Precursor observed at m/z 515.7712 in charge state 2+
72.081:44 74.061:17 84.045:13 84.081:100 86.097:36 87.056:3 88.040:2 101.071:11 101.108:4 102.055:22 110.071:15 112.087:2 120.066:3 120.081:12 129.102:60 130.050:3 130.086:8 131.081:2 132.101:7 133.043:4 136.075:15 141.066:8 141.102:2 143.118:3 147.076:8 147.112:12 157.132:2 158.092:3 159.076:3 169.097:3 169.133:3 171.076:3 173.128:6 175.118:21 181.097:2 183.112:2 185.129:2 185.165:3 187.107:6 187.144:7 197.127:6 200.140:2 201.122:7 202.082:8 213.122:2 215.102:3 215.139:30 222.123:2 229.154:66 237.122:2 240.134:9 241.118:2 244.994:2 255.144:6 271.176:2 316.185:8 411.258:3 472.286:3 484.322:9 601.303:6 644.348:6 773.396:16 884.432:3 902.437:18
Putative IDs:
1. KEEC[Carbamidomethyl]PVIR - 0.99
PTMs: carbamidomethylation on C4
Matched intensity: 45%
Cleavages seen: 5 of 7
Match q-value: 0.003
Measured neutral mass: 1029.528 Da
Order not fixed by the main ion series: P5-I7
Ions assigned:
y1: 175.118
y4: 484.322
y5: 644.348
y6: 773.396
y7: 902.437
y1-NH3: 158.092
y2-NH3: 271.176
y7-H2O: 884.432
b2-H2O: 240.134
b2-NH3: 241.118
a1: 101.108
imm. V: 72.081
imm. E-H2O: 84.045
imm. K-NH3: 84.081
imm. L/I: 86.097
imm. E: 102.055
imm. R-NH3: 112.087
imm. C(cam): 133.043

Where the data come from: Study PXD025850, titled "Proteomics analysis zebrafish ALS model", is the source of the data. Material from Danio rerio was analysed. Sample details: material: whole larvae; time: 6 days post fertilization. Protease used: trypsin. Instrument = Q Exactive.